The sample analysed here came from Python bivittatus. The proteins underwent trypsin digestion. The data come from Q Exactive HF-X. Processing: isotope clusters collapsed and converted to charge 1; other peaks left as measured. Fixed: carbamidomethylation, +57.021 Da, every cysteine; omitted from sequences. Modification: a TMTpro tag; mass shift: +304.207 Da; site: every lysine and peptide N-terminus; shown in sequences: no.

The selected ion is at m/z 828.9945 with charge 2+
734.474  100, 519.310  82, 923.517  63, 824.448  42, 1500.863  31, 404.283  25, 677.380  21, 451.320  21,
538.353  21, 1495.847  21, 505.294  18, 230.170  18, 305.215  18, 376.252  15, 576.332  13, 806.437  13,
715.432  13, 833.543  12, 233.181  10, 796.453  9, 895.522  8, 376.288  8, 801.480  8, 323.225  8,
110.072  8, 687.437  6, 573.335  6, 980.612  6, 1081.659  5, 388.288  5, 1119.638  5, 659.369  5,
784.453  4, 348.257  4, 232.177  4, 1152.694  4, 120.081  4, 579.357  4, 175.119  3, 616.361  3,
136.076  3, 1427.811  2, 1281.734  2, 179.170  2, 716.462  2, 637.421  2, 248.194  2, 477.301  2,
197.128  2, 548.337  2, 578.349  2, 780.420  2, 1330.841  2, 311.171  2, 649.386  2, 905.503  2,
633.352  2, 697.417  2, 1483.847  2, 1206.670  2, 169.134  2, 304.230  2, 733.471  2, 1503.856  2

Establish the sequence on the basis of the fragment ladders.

The neutral mass of the precursor (m/z 828.9945, 2+) is 1655.974 Da.

The y series goes from the C-terminus, and its starting value is water plus a proton (19.018):
y1 451.320: +432.302 = K(+304.21)
y2 538.353: +87.033 = S
y3 637.421: +99.068 = V
y4 734.474: +97.053 = P
y5 833.543: +99.069 = V
y6 980.612: +147.069 = F
y7 1081.659: +101.047 = T
y8 1152.694: +71.035 = A
y9 1281.734: +129.040 = E
Going from the last y ion to the whole peptide (MH+): 375.25 = A with the terminal +304.21

Stepping through the b ions from the N-terminus, beginning from a proton (1.007):
b1 376.252: +375.245 = A with the terminal +304.21
b2 505.294: +129.042 = E
b3 576.332: +71.038 = A
b4 677.380: +101.048 = T
b5 824.448: +147.068 = F
b6 923.517: +99.069 = V
b8 1119.638: +196.121 = tentatively P + V, order unknown
b9 1206.670: +87.032 = S
MH+ minus water minus the last b ion: 432.30 = K(+304.21)

The peptide in the match is AEATFVPVSK, at 1655.974 Da by calculation.

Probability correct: 0.99
Marked peaks: y4 734.474; b6 923.517; b5 824.448; b4 677.380; y1 451.320; y2 538.353; b2 505.294; tag ion 305.215; b1 376.252; b3 576.332; b5-H2O 806.437; y5 833.543; a5 796.453; a6 895.522; y6 980.612; y7 1081.659; b8 1119.638; b4-H2O 659.369; a1 348.257; y8 1152.694; immonium F 120.081; y9 1281.734; y4-H2O 716.462; y3 637.421; a2 477.301; internal VP 197.128; a3 548.337; a4 649.386; b6-H2O 905.503; b9 1206.670; internal VP-CO 169.134